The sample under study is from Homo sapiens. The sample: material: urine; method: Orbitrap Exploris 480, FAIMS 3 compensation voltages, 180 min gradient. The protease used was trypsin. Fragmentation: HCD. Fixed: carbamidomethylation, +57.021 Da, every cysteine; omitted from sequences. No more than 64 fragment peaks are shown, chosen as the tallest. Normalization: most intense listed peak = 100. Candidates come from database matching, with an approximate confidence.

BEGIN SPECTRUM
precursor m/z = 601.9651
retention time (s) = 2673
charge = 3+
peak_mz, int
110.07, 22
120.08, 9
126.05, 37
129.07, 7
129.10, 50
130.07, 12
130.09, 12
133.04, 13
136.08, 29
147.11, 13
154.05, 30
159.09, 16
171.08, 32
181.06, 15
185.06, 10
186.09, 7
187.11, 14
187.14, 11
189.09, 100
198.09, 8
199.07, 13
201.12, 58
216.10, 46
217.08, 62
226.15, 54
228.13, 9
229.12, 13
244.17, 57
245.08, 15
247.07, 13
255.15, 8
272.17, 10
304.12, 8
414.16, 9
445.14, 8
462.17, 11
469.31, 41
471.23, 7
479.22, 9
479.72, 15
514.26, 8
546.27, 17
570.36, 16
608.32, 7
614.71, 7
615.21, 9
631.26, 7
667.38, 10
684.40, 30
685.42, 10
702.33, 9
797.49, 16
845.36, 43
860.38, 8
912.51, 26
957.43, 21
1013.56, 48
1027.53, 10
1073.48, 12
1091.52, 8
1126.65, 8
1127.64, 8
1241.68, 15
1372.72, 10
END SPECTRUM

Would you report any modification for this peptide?
Negative.

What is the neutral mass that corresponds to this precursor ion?
The calculation (m/z − 1.00728) × 3 returns 1802.873 Da.

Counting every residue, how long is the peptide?
16 amino acid residues.

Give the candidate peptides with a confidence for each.
SESQMDITDINTPKPK
P(correct): 99%

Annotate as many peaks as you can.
{"y1": 147.11, "y2": 244.17, "y4": 469.31, "y5": 570.36, "y6": 684.40, "y7": 797.49, "y8": 912.51, "y9": 1013.56, "y10": 1126.65, "y11": 1241.68, "y12": 1372.72, "b2": 217.08, "b3": 304.12, "y1-H2O": 129.10, "y1-NH3": 130.09, "y2-H2O": 226.15, "y6-NH3": 667.38, "b2-H2O": 199.07, "b4-H2O": 414.16, "a2": 189.09, "int(SQMD)": 462.17, "y10 isotope": 1127.64}

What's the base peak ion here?
The m/z 189.09 peak is a2, meaning the first 2 residues (SE), charge 1+, minus CO.

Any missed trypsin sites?
There are none.

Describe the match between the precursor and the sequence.
Since the calculated m/z is 601.9646, the error works out to +0.8 ppm.